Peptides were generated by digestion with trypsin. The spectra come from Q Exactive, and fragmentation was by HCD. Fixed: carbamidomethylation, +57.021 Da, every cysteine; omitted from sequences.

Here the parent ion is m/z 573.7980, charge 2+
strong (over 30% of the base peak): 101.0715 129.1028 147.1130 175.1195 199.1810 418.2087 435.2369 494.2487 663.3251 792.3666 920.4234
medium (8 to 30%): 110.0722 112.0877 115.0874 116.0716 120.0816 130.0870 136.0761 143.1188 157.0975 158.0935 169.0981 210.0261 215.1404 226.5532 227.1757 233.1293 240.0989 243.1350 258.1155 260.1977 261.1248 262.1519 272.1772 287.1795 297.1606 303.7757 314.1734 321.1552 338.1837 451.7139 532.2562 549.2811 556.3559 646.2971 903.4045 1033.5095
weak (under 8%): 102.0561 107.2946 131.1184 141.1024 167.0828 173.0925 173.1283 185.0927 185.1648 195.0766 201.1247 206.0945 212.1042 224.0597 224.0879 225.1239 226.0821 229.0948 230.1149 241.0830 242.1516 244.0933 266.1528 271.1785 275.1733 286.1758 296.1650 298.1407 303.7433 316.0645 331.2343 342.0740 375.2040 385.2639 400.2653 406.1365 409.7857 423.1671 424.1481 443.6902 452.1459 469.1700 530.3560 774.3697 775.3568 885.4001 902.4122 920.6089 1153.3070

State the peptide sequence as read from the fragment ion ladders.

Precursor at m/z 573.7980 and 2+, hence neutral mass 1145.581 Da.

y ions read from the C-terminal end; the starting point is water plus a proton (19.018):
y1 175.1195: +156.1017 = R
y2 338.1837: +163.0642 = Y
y3 435.2369: +97.0532 = P
y4 549.2811: +114.0442 = N
y5 663.3251: +114.0440 = N
y6 792.3666: +129.0415 = E
y7 920.4234: +128.0568 = Q
y8 1033.5095: +113.0861 = L/I
Subtracting the last y ion from MH+: 113.08 = L/I

Peptide match LIQENNPYR; calc. mass 1145.583 Da. Note that the steps do not separate L from I.

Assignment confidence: 99%
What each peak is: 101.0715 = immonium Q, 102.0561 = immonium E, 112.0877 = immonium R-NH3, 136.0761 = immonium Y, 158.0935 = y1-NH3, 175.1195 = y1, 199.1810 = a2, 212.1042 = int. NP, 226.0821 = int. EN-H2O, 227.1757 = b2, 229.0948 = int. NN, 233.1293 = int. PY-CO, 242.1516 = int. IQ, 244.0933 = int. EN, 261.1248 = int. PY, 321.1552 = y2-NH3, 338.1837 = y2, 418.2087 = y3-NH3, 435.2369 = y3, 451.7139 = y7-H2O++, 532.2562 = y4-NH3, 549.2811 = y4, 646.2971 = y5-NH3, 663.3251 = y5, 792.3666 = y6, 902.4122 = y7-H2O, 903.4045 = y7-NH3, 920.4234 = y7, 1033.5095 = y8